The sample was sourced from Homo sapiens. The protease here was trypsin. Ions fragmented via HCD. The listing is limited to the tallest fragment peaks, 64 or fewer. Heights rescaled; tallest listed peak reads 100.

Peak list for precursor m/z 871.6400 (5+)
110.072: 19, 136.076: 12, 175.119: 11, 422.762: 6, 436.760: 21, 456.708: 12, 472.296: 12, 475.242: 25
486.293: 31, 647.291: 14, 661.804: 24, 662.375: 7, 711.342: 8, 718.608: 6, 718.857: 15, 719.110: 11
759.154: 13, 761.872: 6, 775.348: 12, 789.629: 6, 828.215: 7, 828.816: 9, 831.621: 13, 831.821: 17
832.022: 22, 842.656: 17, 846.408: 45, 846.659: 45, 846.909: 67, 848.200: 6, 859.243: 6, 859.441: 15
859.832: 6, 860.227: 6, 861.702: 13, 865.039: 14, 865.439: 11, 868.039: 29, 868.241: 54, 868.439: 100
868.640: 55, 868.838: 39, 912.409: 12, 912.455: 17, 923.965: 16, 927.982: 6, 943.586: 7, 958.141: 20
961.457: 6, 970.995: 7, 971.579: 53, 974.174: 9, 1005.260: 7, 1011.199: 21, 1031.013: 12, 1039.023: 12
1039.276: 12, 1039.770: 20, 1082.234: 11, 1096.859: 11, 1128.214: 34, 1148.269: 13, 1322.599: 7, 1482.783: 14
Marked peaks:
175.119 → y1
475.242 → y3
647.291 → y5
775.348 → y6
912.409 → y7
456.708 → y7^2+
1322.599 → y11
661.804 → y11^2+
1128.214 → y29^3+
662.375 → b6
436.760 → b8^2+
971.579 → b9
486.293 → b9^2+
1482.783 → b14
1011.199 → b27^3+
943.586 → a9
868.039 → p-NH3^5+
110.072 → H immonium
136.076 → Y immonium
868.241 → p-NH3^5+ 13C
868.439 → p-NH3^5+ 13C2
868.640 → p-NH3^5+ 13C3
Candidate sequences:
1. LSPARHPLVPNQGDHSAHLPRPQQHFLPNQAHQGDHYR at M+1 0.30
2. LSPARHPLVPNQGDHSAHLPRPQ(deam)QHFLPNQAHQGDHYR 0.25
3. LSPARHPLVPNQGDHSAHLPRPQQ(deam)HFLPNQAHQGDHYR 0.25
Observed mass: 4353.164 Da (M+1 peak)